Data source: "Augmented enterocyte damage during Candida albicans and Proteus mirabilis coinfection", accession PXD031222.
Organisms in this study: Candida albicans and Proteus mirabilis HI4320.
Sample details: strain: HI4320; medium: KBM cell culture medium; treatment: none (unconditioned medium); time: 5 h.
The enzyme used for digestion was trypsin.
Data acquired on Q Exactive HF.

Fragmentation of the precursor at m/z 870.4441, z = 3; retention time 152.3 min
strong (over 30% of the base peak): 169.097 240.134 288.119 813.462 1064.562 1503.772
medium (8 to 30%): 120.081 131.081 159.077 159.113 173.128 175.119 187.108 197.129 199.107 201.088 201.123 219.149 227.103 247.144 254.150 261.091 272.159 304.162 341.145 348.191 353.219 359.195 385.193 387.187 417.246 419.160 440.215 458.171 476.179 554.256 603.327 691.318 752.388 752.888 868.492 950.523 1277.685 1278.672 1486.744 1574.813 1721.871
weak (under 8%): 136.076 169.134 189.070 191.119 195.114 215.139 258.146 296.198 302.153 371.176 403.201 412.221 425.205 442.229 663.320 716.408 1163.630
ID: VSAEMGLTVFAPENVNHPLWIER
Assignment confidence: 99%
Intensity explained: 87% | Bonds covered: 16 of 22 | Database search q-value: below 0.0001 | Protein match: Bifunctional polymyxin resistance protein ArnA (arnA, B4ETL7) | Position in protein: 48-70 | Observed mass: 2608.310 Da
Peak assignments: 175.12 = y1, 304.16 = y2, 417.25 = y3, 603.33 = y4, 716.41 = y5, 813.46 = y6, 950.52 = y7, 1064.56 = y8, 1163.63 = y9, 1277.69 = y10, 1503.77 = y12, 752.39 = y12++, 1574.81 = y13, 1721.87 = y14, 187.11 = b2, 258.15 = b3, 387.19 = b4, 1486.74 = y12-NH3, 169.10 = b2-H2O, 240.13 = b3-H2O, 159.11 = a2, 359.20 = a4, 131.08 = internal SA-CO, 159.08 = internal SA, 173.13 = internal TV-CO, 189.07 = internal MG, 197.13 = internal LT-H2O, 199.11 = internal PE-CO, 201.09 = internal AE, 201.12 = internal TV, 215.14 = internal LT, 219.15 = internal VF-CO, 227.10 = internal PE, 247.14 = internal VF, 254.15 = internal GLT-H2O, 261.09 = internal EM, 272.16 = internal GLT, 288.12 = internal SAE, 302.15 = internal MGL, 341.15 = internal PEN, 348.19 = internal TVF, 403.20 = internal MGLT, 419.16 = internal SAEM, 440.22 = internal PENV, 554.26 = internal PENVN, 691.32 = internal PENVNH, 120.08 = F immonium, 752.89 = y12++ 13C